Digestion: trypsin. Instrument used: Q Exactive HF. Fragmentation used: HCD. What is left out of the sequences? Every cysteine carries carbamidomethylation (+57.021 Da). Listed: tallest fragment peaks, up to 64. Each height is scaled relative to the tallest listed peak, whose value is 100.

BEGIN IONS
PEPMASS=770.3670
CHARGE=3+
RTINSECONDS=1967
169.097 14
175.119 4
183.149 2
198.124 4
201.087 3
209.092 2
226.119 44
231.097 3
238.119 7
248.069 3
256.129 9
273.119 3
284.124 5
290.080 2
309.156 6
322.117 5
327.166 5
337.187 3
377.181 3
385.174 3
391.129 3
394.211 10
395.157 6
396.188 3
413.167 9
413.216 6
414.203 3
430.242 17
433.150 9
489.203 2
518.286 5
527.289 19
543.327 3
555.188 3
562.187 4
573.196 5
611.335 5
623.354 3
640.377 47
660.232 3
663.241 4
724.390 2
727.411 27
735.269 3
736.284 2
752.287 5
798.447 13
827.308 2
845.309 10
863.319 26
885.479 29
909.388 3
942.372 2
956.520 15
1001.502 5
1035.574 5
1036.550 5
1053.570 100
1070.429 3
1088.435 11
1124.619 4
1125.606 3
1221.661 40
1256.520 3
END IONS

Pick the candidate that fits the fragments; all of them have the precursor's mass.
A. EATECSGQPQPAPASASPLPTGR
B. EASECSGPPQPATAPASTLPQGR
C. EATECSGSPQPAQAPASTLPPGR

The answer is A.

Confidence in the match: near certain, 99%
Peak labels: 175.119 (y(1)), 430.242 (y(4)), 543.327 (y(5)), 640.377 (y(6)), 727.411 (y(7)), 798.447 (y(8)), 885.479 (y(9)), 956.520 (y(10)), 1053.570 (y(11)), 527.289 (y(11) 2+), 1124.619 (y(12)), 1221.661 (y(13)), 611.335 (y(13) 2+), 201.087 (b(2)), 735.269 (b(7)), 863.319 (b(8)), 1088.435 (b(10)), 1256.520 (b(12)), 413.216 (y(4)-NH3), 623.354 (y(6)-NH3), 1036.550 (y(11)-NH3), 518.286 (y(11)-H2O 2+), 284.124 (b(3)-H2O), 413.167 (b(4)-H2O), 573.196 (b(5)-H2O), 660.232 (b(6)-H2O), 845.309 (b(8)-H2O), 942.372 (b(9)-H2O), 1070.429 (b(10)-H2O), 169.097 (internal-PA), 198.124 (internal-QP-CO), 226.119 (internal-QP), 231.097 (internal-TE), 238.119 (internal-PAS-H2O), 248.069 (internal-CS), 256.129 (internal-PAS), 273.119 (internal-SGQ), 290.080 (internal-EC), 327.166 (internal-APAS), 337.187 (internal-PAPA), 391.129 (internal-TEC), 394.211 (internal-PQPA), 433.150 (internal-CSGQ)